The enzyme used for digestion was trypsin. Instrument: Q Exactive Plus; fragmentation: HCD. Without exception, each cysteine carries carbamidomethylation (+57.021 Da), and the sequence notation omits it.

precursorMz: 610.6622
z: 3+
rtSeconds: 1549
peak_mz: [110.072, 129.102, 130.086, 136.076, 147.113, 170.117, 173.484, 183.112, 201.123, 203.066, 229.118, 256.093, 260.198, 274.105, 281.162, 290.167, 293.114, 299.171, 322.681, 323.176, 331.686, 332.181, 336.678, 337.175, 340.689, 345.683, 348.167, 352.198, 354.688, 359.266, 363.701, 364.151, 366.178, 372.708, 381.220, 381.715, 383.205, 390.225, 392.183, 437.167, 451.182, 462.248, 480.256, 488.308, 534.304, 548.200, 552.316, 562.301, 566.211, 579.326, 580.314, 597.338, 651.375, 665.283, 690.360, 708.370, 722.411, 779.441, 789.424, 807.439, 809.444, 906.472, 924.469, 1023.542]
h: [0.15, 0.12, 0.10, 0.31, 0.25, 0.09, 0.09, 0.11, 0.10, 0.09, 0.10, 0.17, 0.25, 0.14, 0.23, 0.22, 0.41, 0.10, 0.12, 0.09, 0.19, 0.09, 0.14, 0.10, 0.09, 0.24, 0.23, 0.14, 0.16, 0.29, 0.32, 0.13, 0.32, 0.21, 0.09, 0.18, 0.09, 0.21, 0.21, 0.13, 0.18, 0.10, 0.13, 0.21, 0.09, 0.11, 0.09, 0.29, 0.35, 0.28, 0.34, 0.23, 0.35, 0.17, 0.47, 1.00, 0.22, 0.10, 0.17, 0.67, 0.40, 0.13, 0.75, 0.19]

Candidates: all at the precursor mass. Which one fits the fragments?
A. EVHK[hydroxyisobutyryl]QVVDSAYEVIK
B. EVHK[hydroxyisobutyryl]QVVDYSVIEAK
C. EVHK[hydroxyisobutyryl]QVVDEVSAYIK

A = EVHK[hydroxyisobutyryl]QVVDSAYEVIK. b and y ions matched in the spectrum: 15 for A, 10 for B and 11 for C.

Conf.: very likely
Peak identities: {"H immonium": 110.072, "y1-H2O": 129.102, "y1-NH3": 130.086, "Y immonium": 136.076, "y1": 147.113, "a2": 201.123, "int. DS": 203.066, "b2": 229.118, "int. DSA-H2O": 256.093, "y2": 260.198, "int. DSA": 274.105, "int. YE": 293.114, "b5-H2O++": 345.683, "b3-H2O": 348.167, "int. HK[hydroxyisobutyryl]": 352.198, "b5++": 354.688, "y3": 359.266, "int. AYE": 364.151, "b3": 366.178, "int. YEV": 392.183, "int. DSAY": 437.167, "int. SAYE": 451.182, "int. HK[hydroxyisobutyryl]Q": 480.256, "y4": 488.308, "a4": 552.316, "b4-H2O": 562.301, "int. VHK[hydroxyisobutyryl]Q": 579.326, "b4": 580.314, "y5": 651.375, "b5-H2O": 690.360, "b5": 708.370, "y6": 722.411, "a6": 779.441, "b6-H2O": 789.424, "b6": 807.439, "y7": 809.444, "y8": 924.469, "y9": 1023.542}